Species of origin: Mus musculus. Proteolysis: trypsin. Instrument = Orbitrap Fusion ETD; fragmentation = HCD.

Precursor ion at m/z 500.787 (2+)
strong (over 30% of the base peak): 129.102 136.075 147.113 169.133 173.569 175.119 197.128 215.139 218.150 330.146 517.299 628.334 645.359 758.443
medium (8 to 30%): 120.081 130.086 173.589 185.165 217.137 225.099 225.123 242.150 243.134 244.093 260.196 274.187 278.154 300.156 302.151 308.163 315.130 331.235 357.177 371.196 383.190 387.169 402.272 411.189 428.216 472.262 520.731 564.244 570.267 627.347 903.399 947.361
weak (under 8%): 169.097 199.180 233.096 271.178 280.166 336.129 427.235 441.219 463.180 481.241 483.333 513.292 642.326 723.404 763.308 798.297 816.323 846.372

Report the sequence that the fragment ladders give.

The precursor m/z of 500.787 at charge 2+ translates to a neutral mass of 999.559 Da.

y series, read from the C-terminus, starting from water plus a proton (19.018):
y1 147.113: +128.095 = K
y2 218.150: +71.037 = A
y3 331.235: +113.085 = L/I
y4 402.272: +71.037 = A
y5 517.299: +115.027 = D
y6 645.359: +128.060 = Q
y7 758.443: +113.084 = L/I
Intact peptide (MH+) less the final y ion: 242.12 = a gap that may be E + L/I, or K + N (this step gives no order)

From these steps alone: <242.12>LQDALAK. I and L are not distinguished.

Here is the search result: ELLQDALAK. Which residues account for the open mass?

EL accounts for the 242.12 gap (calc. 242.127).
Peptide mass: 999.560 Da (calculated).

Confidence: firm
Fragment ions:
- 215.139: a_2
- 758.443: y_7
- 645.359: y_6
- 517.299: y_5
- 628.334: y_6-NH3
- 147.113: y_1
- 129.102: y_1-H2O
- 218.150: y_2
- 243.134: b_2
- 130.086: y_1-NH3
- 402.272: y_4
- 242.150: internal LQ
- 315.130: internal QDA
- 300.156: internal DAL
- 225.123: b_2-H2O
- 331.235: y_3
- 428.216: internal LQDA
- 371.196: internal DALA
- 357.177: internal LQD
- 627.347: y_6-H2O
- 244.093: internal QD